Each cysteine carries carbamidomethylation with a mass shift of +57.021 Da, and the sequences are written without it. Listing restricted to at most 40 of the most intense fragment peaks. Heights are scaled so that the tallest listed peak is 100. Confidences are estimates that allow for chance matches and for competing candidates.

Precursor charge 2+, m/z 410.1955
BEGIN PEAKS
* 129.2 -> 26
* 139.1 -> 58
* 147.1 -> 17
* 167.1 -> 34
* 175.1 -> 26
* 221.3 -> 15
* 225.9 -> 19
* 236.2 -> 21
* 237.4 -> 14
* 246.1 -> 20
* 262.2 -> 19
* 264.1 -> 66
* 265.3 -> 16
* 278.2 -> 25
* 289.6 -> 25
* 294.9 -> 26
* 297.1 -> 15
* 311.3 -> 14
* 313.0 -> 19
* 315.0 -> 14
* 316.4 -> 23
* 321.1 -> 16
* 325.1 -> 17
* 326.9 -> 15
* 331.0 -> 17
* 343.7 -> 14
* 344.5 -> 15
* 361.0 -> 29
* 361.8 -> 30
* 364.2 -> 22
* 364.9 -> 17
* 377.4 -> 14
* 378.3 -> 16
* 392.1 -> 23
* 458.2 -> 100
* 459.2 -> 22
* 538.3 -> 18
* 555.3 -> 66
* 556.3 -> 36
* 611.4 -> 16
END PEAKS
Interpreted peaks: y1 +R = 175.1 | y2 +S = 262.2 | y4 +PV = 458.2 | y5 +P = 555.3 | y5++ = 278.2 | y6++ +P = 326.9 | b2-H3PO4 = 167.1 | b3-H3PO4 = 264.1
Best hit: S(ph)PPPVSR
Reliability: near certain
Molecular formula: C32H55N10O13P | Calculated monoisotopic mass: 818.3688 Da | Mass error: +9.4 ppm | Share of listed intensity explained: 35% | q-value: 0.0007 | Protein match: Protein PAL1 (PAL1, Q05518) | Location: 121-127 | Species: Saccharomyces cerevisiae | Order not shown by the fragments: P4-V5

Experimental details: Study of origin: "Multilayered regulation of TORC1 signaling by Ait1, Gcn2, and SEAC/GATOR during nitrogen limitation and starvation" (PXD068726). Organism: Saccharomyces cerevisiae. The digestion used trypsin. Analysis was carried out on Orbitrap Fusion Lumos. Fragment m/z values are accurate only to about 0.5.